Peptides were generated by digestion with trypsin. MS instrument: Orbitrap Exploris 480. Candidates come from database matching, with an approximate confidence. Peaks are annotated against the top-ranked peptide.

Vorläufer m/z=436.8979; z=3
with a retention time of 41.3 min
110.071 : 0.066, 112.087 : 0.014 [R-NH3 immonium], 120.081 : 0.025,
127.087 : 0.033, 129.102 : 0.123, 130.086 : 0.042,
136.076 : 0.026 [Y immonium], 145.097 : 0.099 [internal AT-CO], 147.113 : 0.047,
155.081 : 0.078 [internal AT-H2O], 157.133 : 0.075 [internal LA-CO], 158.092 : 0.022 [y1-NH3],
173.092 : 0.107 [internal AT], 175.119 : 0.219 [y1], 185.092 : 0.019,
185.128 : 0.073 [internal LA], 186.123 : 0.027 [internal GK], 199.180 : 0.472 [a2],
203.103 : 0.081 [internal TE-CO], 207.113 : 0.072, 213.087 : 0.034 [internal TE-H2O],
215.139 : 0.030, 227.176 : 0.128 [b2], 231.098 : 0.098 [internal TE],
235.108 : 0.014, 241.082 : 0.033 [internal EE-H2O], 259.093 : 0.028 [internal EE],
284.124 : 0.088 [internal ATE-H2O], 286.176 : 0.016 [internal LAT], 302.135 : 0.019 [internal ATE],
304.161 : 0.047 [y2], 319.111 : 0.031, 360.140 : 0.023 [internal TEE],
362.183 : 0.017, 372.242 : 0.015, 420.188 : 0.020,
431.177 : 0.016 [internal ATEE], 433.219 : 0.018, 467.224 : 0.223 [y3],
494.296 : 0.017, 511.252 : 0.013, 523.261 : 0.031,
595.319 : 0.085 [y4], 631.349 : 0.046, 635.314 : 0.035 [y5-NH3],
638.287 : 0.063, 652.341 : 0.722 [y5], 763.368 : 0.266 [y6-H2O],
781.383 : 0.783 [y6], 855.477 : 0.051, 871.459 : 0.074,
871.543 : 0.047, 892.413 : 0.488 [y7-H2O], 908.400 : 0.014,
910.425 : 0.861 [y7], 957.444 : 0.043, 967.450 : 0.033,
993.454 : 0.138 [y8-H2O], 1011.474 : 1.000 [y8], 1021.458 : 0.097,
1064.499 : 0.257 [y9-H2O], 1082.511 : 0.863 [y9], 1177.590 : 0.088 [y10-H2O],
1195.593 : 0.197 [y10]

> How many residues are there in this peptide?
It contains 11 residues.

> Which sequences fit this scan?
LLATEEGKYER
Est. probability: 99%

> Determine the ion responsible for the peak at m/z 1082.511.
For m/z 1082.511, the assignment is y9: the last 9 residues (ATEEGKYER), charge 1+.

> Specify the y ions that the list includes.
y1, y2, y3, y4, y5, y6, y7, y8, y9 and y10.